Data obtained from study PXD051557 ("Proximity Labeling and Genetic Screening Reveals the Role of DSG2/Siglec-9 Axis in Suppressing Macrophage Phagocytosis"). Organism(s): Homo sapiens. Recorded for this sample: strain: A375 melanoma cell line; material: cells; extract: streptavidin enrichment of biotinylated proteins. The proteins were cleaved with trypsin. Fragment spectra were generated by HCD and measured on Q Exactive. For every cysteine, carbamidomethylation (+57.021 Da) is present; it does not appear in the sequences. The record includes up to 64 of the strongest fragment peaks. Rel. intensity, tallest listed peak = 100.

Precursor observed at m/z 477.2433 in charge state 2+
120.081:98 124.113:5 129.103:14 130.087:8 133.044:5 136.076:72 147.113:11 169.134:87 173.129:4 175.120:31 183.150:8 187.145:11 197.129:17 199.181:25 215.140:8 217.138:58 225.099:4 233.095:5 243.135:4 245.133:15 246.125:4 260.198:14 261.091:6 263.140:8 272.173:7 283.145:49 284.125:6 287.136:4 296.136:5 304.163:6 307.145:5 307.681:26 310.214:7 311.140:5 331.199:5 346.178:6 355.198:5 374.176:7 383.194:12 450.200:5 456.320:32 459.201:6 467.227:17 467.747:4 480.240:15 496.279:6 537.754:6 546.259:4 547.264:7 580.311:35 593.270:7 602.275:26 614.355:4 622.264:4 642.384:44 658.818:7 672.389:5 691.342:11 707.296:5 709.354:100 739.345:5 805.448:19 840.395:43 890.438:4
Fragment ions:
709.354	y5
136.076	Imm-Y
217.138	a2
840.395	y6
580.311	y4
175.120	y1
467.227	y3
245.133	b2
691.342	y5-H2O
374.176	b3
346.178	a3
304.163	y2
450.200	y3-NH3
287.136	y2-NH3
First choice: LMELYER
Assignment confidence: very high, 99%
Modifications: none
Formula: C42H68N10O13S
Error: +3.4 ppm
Explained intensity: 37%
Source protein: ATP-binding cassette sub-family F member 2 (ABCF2, Q9UG63)
Taxon: Homo sapiens
Residues the ladder does not order: none